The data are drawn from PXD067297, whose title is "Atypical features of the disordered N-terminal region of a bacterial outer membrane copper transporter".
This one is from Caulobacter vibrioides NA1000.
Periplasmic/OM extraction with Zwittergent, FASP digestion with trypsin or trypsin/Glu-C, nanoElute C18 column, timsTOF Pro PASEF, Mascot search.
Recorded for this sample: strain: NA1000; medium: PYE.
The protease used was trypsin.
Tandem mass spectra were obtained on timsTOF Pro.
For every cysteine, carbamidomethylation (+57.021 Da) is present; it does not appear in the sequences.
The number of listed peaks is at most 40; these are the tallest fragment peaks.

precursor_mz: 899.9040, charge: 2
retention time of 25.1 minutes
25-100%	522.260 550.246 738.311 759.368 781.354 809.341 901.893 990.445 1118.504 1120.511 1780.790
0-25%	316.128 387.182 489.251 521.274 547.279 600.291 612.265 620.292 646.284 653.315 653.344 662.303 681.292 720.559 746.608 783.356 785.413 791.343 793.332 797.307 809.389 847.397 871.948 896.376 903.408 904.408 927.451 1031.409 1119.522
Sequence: YATDVMGASGSPDVSADR
Match confidence: fairly high
Elemental formula: C73H115N21O30S | Calculated mass: 1797.7839 Da | Precursor mass error: +5.3 ppm | Share of listed intensity explained: 51% | Cleavages seen: 8 of 17 | Species: Caulobacter vibrioides | Termini: one end was not made by the enzyme
Identified fragments: ATDV internal (387.182); y5 (547.279); b5 (550.246); y6 (662.303); b6 (681.292); b7 (738.311); y7 (759.368); a8 (781.354); b8-18 (791.343); b8 (809.341); b9 (896.376); y9 (903.408); y10 (990.445); y12 (1118.504)